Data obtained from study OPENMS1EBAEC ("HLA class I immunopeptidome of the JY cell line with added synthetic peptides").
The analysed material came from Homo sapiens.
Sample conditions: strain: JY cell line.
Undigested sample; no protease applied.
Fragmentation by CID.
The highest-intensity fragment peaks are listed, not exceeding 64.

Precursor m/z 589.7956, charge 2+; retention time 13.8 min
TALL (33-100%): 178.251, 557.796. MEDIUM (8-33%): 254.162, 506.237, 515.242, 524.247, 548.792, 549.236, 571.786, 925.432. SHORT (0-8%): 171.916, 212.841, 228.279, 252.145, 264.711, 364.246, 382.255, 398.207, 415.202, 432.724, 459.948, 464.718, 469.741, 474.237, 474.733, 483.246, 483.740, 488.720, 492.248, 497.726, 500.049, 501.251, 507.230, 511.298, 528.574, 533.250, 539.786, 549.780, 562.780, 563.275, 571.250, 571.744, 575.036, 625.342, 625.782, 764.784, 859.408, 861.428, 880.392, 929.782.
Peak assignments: 925.432 = y8; 254.162 = b2; 382.255 = b3; 511.298 = b4; 625.342 = b5; 859.408 = b7; 524.247 = b9^2; 861.428 = y8-CH4SO; 364.246 = b3-H2O; 464.718 = b8-H2O^2; 515.242 = b9-H2O^2; 557.796 = precursor-CH4SO^2
Proposed peptides:
* RPKENSM[Oxidation]STL (confident)
PTMs: oxidation on M7; Formula: C47H83N15O18S; Calculated monoisotopic mass: 1177.5761 Da; Precursor mass error: +0.4 ppm; Backbone bonds with an ion: 6 of 9; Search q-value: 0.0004; From protein: E3 ubiquitin-protein ligase MARCHF7 (MARCHF7, Q9H992); Residues the ladder does not order: R1-P2, S6-M7, S8-T9